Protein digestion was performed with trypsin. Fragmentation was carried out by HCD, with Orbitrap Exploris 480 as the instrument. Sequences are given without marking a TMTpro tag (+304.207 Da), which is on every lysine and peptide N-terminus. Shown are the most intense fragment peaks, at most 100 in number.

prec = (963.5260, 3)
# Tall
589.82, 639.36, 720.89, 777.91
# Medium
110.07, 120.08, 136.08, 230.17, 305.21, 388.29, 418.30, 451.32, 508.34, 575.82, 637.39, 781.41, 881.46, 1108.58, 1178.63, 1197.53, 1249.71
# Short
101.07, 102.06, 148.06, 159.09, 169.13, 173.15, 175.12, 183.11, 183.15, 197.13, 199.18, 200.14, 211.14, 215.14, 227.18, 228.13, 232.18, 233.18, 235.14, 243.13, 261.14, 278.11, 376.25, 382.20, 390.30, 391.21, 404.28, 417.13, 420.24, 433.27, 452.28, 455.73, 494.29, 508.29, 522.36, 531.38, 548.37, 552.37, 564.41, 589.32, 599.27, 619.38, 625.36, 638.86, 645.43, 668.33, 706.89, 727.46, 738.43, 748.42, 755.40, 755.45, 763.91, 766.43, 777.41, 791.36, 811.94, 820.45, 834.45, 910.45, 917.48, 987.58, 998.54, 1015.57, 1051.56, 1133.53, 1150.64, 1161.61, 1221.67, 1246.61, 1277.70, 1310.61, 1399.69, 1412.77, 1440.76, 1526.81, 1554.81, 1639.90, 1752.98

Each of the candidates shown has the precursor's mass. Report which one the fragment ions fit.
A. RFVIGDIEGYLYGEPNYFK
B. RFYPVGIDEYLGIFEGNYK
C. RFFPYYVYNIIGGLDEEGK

Answer: C
Totals of matched b and y ions: 1 for A, 1 for B and 20 for C.

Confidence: confident
Ions assigned:
451.32	y1
508.34	y2
637.39	y3
766.43	y4
881.46	y5
1051.56	y7
1108.58	y8
1221.67	y9
755.45	b3
1015.57	b5
508.29	b5++
1178.63	b6
589.82	b6++
1277.70	b7
639.36	b7++
1440.76	b8
720.89	b8++
1554.81	b9
777.91	b9++
834.45	b10++
619.38	y3-H2O
748.42	y4-H2O
738.43	b3-NH3
998.54	b5-NH3
1161.61	b6-NH3
727.46	a3
987.58	a5
1150.64	a6
1249.71	a7
1412.77	a8
1526.81	a9
199.18	II-CO internal
200.14	NI-CO internal
227.18	II internal
228.13	NI internal
278.11	YN internal
102.06	imm E
120.08	imm F
136.08	imm Y
305.21	whole tag